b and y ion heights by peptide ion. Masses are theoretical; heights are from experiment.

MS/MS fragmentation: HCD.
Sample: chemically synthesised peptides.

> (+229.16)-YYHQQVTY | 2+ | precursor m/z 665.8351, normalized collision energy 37
693.356 100 (b3)
411.211 89 (b4²⁺)
556.297 73 (b2)
475.240 53 (b5²⁺)
821.414 28 (b4)
393.234 27 (b1)
283.129 9 (y2)
182.081 8 (y1)
949.473 6 (b5)
524.774 4 (b6²⁺)

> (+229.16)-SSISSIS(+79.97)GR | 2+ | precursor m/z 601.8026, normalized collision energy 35
175.119 100 (y1)
232.140 91 (y2)
517.318 59 (b3)
604.350 56 (b4)
691.382 52 (b5)
317.202 38 (b1)
404.234 31 (b2)
804.466 13 (b6)
399.139 5 (y3)

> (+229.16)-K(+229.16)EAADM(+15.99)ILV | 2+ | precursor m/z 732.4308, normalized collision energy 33
560.807 100 (b6²⁺)
487.290 88 (b5²⁺)
617.349 84 (b7²⁺)
673.891 50 (b8²⁺)
231.170 10 (y2)
973.572 6 (b5)
429.776 4 (b4²⁺)
1120.607 3 (b6)
587.428 2 (b1)
716.471 2 (b2)
858.545 2 (b4)
1233.691 2 (b7)
787.508 1 (b3)

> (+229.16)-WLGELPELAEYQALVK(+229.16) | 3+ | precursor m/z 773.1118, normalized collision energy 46
715.398 100 (b4)
828.482 79 (b5)
376.276 66 (y1)
475.344 44 (y2)
1054.577 42 (b7)
416.250 25 (b1)
588.428 25 (y3)
659.465 25 (y4)
529.334 18 (b2)
586.355 17 (b3)
787.524 5 (y5)
1167.661 4 (b8)
925.534 3 (b6)
950.587 3 (y6)
1238.698 2 (b9)
1367.741 2 (b10)
1079.630 1 (y7)